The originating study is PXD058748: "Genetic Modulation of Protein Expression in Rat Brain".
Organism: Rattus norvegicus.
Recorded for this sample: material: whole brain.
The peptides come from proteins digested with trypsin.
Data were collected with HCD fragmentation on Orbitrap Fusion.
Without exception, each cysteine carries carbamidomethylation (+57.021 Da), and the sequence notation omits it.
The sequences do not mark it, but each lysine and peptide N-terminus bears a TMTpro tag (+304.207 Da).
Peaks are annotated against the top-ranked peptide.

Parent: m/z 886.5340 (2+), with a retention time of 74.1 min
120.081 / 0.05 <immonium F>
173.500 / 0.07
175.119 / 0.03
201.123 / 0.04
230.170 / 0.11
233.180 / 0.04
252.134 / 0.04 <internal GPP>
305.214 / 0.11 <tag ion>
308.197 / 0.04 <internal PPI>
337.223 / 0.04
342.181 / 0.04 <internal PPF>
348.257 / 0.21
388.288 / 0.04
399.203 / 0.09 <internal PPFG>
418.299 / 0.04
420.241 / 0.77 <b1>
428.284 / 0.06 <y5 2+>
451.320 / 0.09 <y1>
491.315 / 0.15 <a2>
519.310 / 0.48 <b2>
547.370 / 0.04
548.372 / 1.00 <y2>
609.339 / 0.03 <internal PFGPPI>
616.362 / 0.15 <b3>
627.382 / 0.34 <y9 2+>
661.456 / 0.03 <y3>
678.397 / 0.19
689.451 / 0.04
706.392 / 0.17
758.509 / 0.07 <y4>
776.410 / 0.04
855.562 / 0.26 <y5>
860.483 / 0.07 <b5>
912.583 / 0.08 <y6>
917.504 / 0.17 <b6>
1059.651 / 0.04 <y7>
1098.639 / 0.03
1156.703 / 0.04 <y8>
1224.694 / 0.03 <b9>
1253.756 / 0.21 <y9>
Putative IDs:
  DVPPFGPPIPK - secure, 99%
Modifications: only the fixed ones; Chemical formula: C73[13C]14H136N14[15N]4O20; Monoisotopic mass: 1771.0529 Da; Error: +0.3 ppm; Share of listed intensity explained: 79%; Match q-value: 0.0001; Organism: Rattus norvegicus; Neutral mass: 1771.053 Da